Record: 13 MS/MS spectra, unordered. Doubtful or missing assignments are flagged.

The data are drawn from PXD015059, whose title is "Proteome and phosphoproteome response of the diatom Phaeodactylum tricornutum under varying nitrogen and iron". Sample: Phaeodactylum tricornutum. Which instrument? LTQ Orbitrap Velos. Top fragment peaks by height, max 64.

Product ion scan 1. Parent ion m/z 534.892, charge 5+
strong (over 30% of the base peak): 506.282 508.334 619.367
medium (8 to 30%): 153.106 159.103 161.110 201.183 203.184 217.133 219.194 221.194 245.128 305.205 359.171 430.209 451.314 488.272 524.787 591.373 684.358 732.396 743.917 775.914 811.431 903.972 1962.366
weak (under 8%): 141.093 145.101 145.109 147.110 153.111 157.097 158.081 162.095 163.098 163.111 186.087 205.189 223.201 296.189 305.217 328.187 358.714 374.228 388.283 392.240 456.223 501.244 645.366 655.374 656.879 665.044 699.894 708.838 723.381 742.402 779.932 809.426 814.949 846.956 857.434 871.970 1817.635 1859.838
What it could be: {"[iTRAQ8plex]-SNIPFNAASSSK[iTRAQ8plex]DSM[Oxidation]GK[iTRAQ8plex] at M+1": "confident, 99%"}
Modified residues: an iTRAQ 8-plex tag on the N-terminus, an iTRAQ 8-plex tag on K12, oxidation on M15 and an iTRAQ 8-plex tag on K17
Explained peaks: 186.087: int NA, 217.133: int PF-CO, 245.128: int PF, 296.189: y3-CH4SO²⁺, 328.187: y3²⁺, 359.171: int PFN, 392.240: b1, 430.209: int PFNA, 451.314: y1, 488.272: b2-H2O, 501.244: int PFNAA, 506.282: b2, 508.334: y2, 591.373: a3, 619.367: b3, 645.366: y6²⁺, 655.374: y3, 684.358: y14³⁺, 732.396: y8²⁺, 742.402: y4, 743.917: y9-CH4SO²⁺, 775.914: y9²⁺, 811.431: y10²⁺, 814.949: y11-CH4SO²⁺, 846.956: y11²⁺, 857.434: y5, 871.970: y12-CH4SO²⁺, 903.972: y12²⁺

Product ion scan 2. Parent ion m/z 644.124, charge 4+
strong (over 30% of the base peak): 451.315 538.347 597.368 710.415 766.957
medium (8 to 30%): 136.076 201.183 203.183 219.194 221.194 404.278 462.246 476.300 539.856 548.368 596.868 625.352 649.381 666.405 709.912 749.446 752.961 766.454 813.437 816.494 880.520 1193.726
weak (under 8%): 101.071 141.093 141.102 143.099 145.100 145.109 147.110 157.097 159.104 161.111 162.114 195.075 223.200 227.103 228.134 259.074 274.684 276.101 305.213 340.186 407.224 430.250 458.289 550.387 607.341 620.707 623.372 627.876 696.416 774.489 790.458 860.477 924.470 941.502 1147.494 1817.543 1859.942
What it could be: {"[iTRAQ8plex]-VLK[iTRAQ8plex]EDPELVQM[Oxidation]QSK[iTRAQ8plex] at M+1": "confident, 99%"}
Modified residues: an iTRAQ 8-plex tag on the N-terminus, an iTRAQ 8-plex tag on K3, oxidation on M11 and an iTRAQ 8-plex tag on K14
Explained peaks: 101.071: imm Q, 227.103: int PE, 228.134: int VQ, 276.101: int QM[Oxidation], 305.213: tag ion, 340.186: int PEL, 404.278: b1, 407.224: y4²⁺, 451.315: y1, 462.246: y5-H2O²⁺, 538.347: y2, 539.856: b4²⁺, 597.368: b5²⁺, 627.876: p-CH4SO⁴⁺, 649.381: y3-NH3, 666.405: y3, 710.415: b7²⁺, 749.446: y4-CH4SO, 766.957: b8²⁺, 790.458: int LK[iTRAQ8plex]ED, 813.437: y4, 816.494: b9²⁺, 880.520: b10²⁺, 924.470: y5-NH3, 941.502: y5, 1193.726: b5

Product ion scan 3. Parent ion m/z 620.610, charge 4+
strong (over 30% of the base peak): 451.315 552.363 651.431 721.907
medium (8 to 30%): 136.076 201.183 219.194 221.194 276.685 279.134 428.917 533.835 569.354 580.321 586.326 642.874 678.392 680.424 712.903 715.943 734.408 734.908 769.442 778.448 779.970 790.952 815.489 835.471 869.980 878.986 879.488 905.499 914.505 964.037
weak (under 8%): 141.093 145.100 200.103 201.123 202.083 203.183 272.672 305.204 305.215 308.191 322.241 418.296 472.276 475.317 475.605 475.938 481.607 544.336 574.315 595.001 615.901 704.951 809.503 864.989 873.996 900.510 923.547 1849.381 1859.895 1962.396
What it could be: {"[iTRAQ8plex]-LTDK[iTRAQ8plex]AM[Oxidation]ASINSAVTK[iTRAQ8plex] at M+1": "confident, 99%"}
Modified residues: an iTRAQ 8-plex tag on the N-terminus, an iTRAQ 8-plex tag on K4, oxidation on M6 and an iTRAQ 8-plex tag on K15
Explained peaks: 201.123: int SI, 202.083: int NS, 276.685: y2²⁺, 305.215: tag ion, 418.296: b1, 451.315: y1, 533.835: b4²⁺, 552.363: y2, 569.354: b5²⁺, 642.874: b6²⁺, 651.431: y3, 678.392: b7²⁺, 712.903: b8-H2O²⁺, 721.907: b8²⁺, 769.442: b9-H2O²⁺, 778.448: b9²⁺, 809.503: y5, 835.471: b10²⁺, 869.980: b11-H2O²⁺, 878.986: b11²⁺, 879.488: b11²⁺ isotope, 905.499: b12-H2O²⁺, 914.505: b12²⁺, 923.547: y6, 964.037: b13²⁺

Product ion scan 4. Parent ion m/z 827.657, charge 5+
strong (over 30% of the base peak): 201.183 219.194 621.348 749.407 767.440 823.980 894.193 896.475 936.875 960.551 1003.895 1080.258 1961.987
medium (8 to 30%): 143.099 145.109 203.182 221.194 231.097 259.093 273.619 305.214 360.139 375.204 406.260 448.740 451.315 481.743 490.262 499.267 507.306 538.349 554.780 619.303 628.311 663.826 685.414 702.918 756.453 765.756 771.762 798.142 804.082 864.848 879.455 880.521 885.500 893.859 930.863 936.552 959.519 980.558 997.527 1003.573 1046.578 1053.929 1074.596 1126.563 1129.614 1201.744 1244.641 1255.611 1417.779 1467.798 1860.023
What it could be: {"[iTRAQ8plex]-TTNQFTEEAESSLK[iTRAQ8plex]EAILESK[iTRAQ8plex]EAFSK[iTRAQ8plex]": "confident, 99%"}
Modified residues: an iTRAQ 8-plex tag on the N-terminus, an iTRAQ 8-plex tag on K14, an iTRAQ 8-plex tag on K21 and an iTRAQ 8-plex tag on K26
Explained peaks: 231.097: int TE, 259.093: int EE, 305.214: tag ion, 360.139: int TEE, 406.260: b1, 451.315: y1, 507.306: b2, 538.349: y2, 621.348: b3, 685.414: y3, 702.918: y7²⁺, 749.407: b4, 756.453: y4, 767.440: y8²⁺, 798.142: y13³⁺, 823.980: y9²⁺, 864.848: y15³⁺, 879.455: b5-NH3, 880.521: y10²⁺, 885.500: y5, 893.859: y16³⁺, 894.193: y16³⁺ isotope, 896.475: b5, 936.875: y17³⁺, 960.551: y18³⁺, 980.558: y12²⁺, 997.527: b6, 1003.573: y19³⁺, 1003.895: y19³⁺ isotope, 1046.578: y20³⁺, 1080.258: y21³⁺, 1126.563: b7, 1244.641: b17²⁺, 1255.611: b8

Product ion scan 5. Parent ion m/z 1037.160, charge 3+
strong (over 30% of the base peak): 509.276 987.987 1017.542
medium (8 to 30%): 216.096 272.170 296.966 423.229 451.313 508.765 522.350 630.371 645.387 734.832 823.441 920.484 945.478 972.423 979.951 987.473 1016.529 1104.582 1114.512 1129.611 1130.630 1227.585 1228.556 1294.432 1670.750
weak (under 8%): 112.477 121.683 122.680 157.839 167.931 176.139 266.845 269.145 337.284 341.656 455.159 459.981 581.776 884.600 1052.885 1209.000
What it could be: unknown

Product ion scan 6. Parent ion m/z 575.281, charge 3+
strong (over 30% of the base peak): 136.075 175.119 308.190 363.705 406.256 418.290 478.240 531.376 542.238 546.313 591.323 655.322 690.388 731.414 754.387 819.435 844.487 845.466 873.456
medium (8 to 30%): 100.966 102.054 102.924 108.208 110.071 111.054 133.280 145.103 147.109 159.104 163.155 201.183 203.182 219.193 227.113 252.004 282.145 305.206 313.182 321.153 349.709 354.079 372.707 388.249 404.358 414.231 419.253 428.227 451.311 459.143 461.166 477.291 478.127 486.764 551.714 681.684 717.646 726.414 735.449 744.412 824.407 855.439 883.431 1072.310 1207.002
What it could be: {"[iTRAQ8plex]-TAS[Phospho]PTQVLGM[Oxidation]YR": "fairly confident, 95%"}
Modified residues: an iTRAQ 8-plex tag on the N-terminus, phosphorylation on S3 and oxidation on M10
Explained peaks: 136.075: imm Y, 175.119: y1, 305.206: tag ion, 321.153: y2-NH3, 406.256: b1, 477.291: b2, 478.240: y4-CH4SO, 542.238: y4, 546.313: b3-H3PO4, 591.323: y5-CH4SO, 655.322: y5, 690.388: y6-CH4SO, 744.412: b5-H3PO4, 754.387: y6

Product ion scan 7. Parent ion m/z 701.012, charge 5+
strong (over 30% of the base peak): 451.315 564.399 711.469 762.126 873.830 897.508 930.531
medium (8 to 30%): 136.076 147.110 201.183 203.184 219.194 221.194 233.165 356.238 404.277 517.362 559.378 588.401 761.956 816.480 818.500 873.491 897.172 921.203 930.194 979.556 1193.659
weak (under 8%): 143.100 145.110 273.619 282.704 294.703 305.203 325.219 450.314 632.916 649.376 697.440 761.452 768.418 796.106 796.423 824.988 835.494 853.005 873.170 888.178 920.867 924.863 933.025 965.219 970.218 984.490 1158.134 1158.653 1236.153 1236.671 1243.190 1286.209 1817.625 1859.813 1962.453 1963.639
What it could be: {"[iTRAQ8plex]-VIAPK[iTRAQ8plex]FEELSEK[iTRAQ8plex]YGDAVFLK[iTRAQ8plex] at M+1": "confident, 99%"}
Modified residues: an iTRAQ 8-plex tag on the N-terminus, an iTRAQ 8-plex tag on K5, an iTRAQ 8-plex tag on K12 and an iTRAQ 8-plex tag on K20
Explained peaks: 136.076: imm Y, 282.704: y2²⁺, 356.238: y3²⁺, 404.277: b1, 451.315: y1, 517.362: b2, 559.378: b5²⁺, 564.399: y2, 588.401: b3, 632.916: b6²⁺, 649.376: int SEK[iTRAQ8plex], 697.440: b7²⁺, 711.469: y3, 761.956: b8²⁺, 762.126: b12³⁺, 768.418: int K[iTRAQ8plex]YGD, 816.480: b13³⁺, 818.500: b9²⁺, 824.988: y9²⁺, 835.494: b14³⁺, 853.005: b10-H2O²⁺, 873.830: b15³⁺, 897.508: b16³⁺, 930.531: b17³⁺, 933.025: y11²⁺, 979.556: b18³⁺

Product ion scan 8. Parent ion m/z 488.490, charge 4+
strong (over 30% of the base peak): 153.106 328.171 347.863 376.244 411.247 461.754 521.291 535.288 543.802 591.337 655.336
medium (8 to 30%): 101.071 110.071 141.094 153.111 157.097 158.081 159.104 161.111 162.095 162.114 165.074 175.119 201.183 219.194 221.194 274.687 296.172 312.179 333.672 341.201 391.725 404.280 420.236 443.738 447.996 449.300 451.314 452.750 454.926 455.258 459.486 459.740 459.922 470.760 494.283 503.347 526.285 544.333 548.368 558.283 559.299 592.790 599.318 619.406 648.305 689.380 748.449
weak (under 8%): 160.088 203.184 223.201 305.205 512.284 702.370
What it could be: no reliable match

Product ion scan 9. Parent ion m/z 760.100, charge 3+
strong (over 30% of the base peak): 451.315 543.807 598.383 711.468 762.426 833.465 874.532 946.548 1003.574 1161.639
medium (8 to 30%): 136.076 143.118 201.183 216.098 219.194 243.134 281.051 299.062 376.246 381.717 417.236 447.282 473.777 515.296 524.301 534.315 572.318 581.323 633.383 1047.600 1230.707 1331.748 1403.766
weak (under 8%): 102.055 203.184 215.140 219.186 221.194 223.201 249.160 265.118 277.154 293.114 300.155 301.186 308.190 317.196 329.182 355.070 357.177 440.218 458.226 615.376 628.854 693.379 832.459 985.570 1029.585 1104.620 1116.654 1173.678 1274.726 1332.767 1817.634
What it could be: {"[iTRAQ8plex]-AASVEALTGGIEYLFK[iTRAQ8plex] at M+1": "confident, 99%"}
Modified residues: an iTRAQ 8-plex tag on the N-terminus and an iTRAQ 8-plex tag on K16
Explained peaks: 102.055: imm E, 136.076: imm Y, 215.140: int LT, 216.098: int TGG, 243.134: int IE, 249.160: int YL-CO, 265.118: int EY-CO, 277.154: int YL, 293.114: int EY, 300.155: int VEA, 329.182: int LTGG, 357.177: int GGIE, 376.246: b1, 447.282: b2, 451.315: y1, 534.315: b3, 598.383: y2, 615.376: b4-H2O, 633.383: b4, 711.468: y3, 762.426: b5, 833.465: b6, 874.532: y4, 946.548: b7, 985.570: y5-H2O, 1003.574: y5, 1029.585: b8-H2O, 1047.600: b8, 1104.620: b9, 1116.654: y6, 1161.639: b10, 1173.678: y7, 1230.707: y8, 1274.726: b11, 1331.748: y9, 1332.767: y9 isotope, 1403.766: b12

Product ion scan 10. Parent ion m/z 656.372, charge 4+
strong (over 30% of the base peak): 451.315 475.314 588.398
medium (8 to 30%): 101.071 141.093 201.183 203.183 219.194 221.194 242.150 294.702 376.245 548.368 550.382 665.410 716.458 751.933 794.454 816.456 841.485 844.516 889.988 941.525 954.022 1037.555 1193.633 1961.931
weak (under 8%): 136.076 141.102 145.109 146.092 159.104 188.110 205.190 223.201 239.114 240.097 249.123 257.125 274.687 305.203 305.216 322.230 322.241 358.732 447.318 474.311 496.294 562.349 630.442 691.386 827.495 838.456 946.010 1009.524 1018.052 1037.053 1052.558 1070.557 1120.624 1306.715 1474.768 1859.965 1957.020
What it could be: {"[iTRAQ8plex]-AVIQQFEK[iTRAQ8plex]EFEDVK[iTRAQ8plex]": "confident, 99%"}
Modified residues: an iTRAQ 8-plex tag on the N-terminus, an iTRAQ 8-plex tag on K8 and an iTRAQ 8-plex tag on K14
Explained peaks: 101.071: imm Q, 242.150: int IQ, 257.125: int QQ, 305.216: tag ion, 376.245: b1, 447.318: a2, 451.315: y1, 475.314: b2, 550.382: y2, 562.349: int EK[iTRAQ8plex], 588.398: b3, 665.410: y3, 691.386: int EK[iTRAQ8plex]E, 716.458: b4, 751.933: y7²⁺, 794.454: y4, 816.456: y8²⁺, 827.495: b5-NH3, 838.456: int FEK[iTRAQ8plex]E, 841.485: b9²⁺, 844.516: b5, 889.988: y9²⁺, 941.525: y5, 954.022: y10²⁺, 1009.524: y11-NH3²⁺, 1018.052: y11²⁺, 1037.053: b12²⁺, 1037.555: b12²⁺ isotope, 1052.558: y6-H2O, 1070.557: y6, 1120.624: b7

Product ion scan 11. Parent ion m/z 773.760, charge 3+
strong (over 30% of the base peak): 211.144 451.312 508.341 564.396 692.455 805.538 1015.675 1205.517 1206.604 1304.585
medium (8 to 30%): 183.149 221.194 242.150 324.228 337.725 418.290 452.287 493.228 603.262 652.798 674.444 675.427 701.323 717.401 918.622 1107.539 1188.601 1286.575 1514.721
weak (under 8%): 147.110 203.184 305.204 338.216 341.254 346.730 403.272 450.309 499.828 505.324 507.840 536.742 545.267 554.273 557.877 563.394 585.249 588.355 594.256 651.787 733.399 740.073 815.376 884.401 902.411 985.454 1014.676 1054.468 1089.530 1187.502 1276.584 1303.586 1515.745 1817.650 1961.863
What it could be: {"[iTRAQ8plex]-LST[Phospho]ESTSDVPLLQIK[iTRAQ8plex]": "fairly confident, 90%", "[iTRAQ8plex]-LS[Phospho]TESTSDVPLLQIK[iTRAQ8plex]": "doubtful, 5%"}
Modified residues: an iTRAQ 8-plex tag on the N-terminus, phosphorylation on T3 and an iTRAQ 8-plex tag on K15
Explained peaks (top candidate): 183.149: int PL-CO, 211.144: int PL, 242.150: int LQ, 305.204: tag ion, 324.228: int PLL, 338.216: y3-NH3²⁺, 346.730: y3²⁺, 403.272: y4²⁺, 418.290: b1, 451.312: y1, 452.287: int PLLQ, 499.828: y6-NH3²⁺, 505.324: b2, 508.341: y6²⁺, 557.877: y7²⁺, 564.396: y2, 588.355: b3-H3PO4, 674.444: y3-H2O, 675.427: y3-NH3, 692.455: y3, 717.401: b4-H3PO4, 805.538: y4, 815.376: b4, 884.401: b5-H2O, 902.411: b5, 918.622: y5, 985.454: b6-H2O, 1015.675: y6, 1107.539: b8-H3PO4, 1187.502: b8-H2O, 1205.517: b8, 1206.604: b9-H3PO4, 1276.584: a9, 1286.575: b9-H2O, 1304.585: b9, 1514.721: b11, 1515.745: b11 isotope

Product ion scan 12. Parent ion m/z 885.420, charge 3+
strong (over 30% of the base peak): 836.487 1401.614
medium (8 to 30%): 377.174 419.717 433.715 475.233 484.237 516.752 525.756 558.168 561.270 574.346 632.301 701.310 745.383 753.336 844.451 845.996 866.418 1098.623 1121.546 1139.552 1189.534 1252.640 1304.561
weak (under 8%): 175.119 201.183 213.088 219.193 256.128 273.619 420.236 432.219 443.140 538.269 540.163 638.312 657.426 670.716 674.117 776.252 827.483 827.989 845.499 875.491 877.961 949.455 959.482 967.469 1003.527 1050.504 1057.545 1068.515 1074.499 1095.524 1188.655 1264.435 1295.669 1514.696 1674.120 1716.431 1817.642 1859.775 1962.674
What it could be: {"[iTRAQ8plex]-DAM[Oxidation]DITTAIPDDDDVLAEQER at M+1": "confident, 99%"}
Modified residues: an iTRAQ 8-plex tag on the N-terminus and oxidation on M3
Explained peaks: 175.119: y1, 213.088: int PD, 420.236: b1, 432.219: y3, 443.140: int PDDD, 558.168: int PDDDD, 632.301: y5, 638.312: b3, 701.310: y12²⁺, 745.383: y6, 753.336: b4, 844.451: y7, 866.418: b5, 949.455: b6-H2O, 959.482: y8, 967.469: b6, 1050.504: b7-H2O, 1068.515: b7, 1074.499: y9, 1121.546: b8-H2O, 1139.552: b8, 1188.655: b9-CH4SO, 1189.534: y10, 1252.640: b9, 1304.561: y11, 1401.614: y12, 1514.696: y13

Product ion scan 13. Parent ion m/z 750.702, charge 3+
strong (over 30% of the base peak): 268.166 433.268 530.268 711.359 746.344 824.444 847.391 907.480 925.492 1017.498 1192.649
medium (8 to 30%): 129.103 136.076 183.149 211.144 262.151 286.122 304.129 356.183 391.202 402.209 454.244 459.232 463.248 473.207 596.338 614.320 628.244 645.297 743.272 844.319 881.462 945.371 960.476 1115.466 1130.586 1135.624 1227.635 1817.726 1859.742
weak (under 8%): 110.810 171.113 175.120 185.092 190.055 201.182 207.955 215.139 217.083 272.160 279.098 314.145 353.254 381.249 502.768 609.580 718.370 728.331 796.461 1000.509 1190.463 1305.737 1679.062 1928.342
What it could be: {"[iTRAQ8plex]-QYDLTPLGLTTDAGAS[Phospho]SR": "fairly confident, 85%", "[iTRAQ8plex]-QYDLTPLGLTTDAGASS[Phospho]R": "doubtful, 15%"}
Modified residues: an iTRAQ 8-plex tag on the N-terminus and phosphorylation on S16
Explained peaks (top candidate): 136.076: imm Y, 171.113: int LG, 175.120: y1, 183.149: int PL-CO, 211.144: int PL, 215.139: int LT, 217.083: int TD, 262.151: y2, 268.166: int PLG, 272.160: int GLT, 279.098: int YD, 381.249: int PLGL, 402.209: y4-H3PO4, 433.268: b1, 459.232: y5-H3PO4, 530.268: y6-H3PO4, 596.338: b2, 614.320: y13-H3PO4²⁺, 628.244: y6, 645.297: y7-H3PO4, 711.359: b3, 743.272: y7, 746.344: y8-H3PO4, 796.461: a4, 824.444: b4, 844.319: y8, 847.391: y9-H3PO4, 907.480: b5-H2O, 925.492: b5, 945.371: y9, 960.476: y10-H3PO4, 1017.498: y11-H3PO4, 1115.466: y11, 1130.586: y12-H3PO4, 1135.624: b7, 1192.649: b8, 1227.635: y13-H3PO4, 1305.737: b9